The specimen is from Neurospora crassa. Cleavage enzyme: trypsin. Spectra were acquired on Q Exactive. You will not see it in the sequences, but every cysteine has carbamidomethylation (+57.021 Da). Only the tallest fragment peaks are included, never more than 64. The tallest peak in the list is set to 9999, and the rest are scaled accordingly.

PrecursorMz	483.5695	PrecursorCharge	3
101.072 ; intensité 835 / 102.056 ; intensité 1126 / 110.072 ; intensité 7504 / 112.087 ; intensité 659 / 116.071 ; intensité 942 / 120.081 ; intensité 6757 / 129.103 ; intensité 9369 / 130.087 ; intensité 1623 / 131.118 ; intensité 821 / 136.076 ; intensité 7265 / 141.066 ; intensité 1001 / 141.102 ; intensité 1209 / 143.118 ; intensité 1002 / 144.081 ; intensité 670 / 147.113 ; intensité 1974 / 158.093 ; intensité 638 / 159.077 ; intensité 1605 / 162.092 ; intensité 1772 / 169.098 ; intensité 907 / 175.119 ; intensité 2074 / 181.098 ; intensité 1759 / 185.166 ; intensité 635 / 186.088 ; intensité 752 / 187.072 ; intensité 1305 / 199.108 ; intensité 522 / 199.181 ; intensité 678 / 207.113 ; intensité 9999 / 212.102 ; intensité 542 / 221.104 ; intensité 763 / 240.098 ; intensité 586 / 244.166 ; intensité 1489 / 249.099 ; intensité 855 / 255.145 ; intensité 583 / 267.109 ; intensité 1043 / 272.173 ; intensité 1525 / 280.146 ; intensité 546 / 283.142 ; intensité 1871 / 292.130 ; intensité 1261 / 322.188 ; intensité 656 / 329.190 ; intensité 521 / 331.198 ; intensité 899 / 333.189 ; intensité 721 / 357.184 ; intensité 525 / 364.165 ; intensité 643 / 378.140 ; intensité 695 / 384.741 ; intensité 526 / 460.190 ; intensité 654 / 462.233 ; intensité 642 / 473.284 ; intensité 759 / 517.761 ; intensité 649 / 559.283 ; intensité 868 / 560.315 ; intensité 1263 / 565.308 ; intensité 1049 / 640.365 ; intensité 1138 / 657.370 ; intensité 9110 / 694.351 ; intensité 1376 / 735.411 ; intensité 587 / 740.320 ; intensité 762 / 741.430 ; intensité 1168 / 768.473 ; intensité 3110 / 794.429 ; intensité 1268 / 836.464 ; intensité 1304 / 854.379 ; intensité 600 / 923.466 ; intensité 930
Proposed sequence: unidentified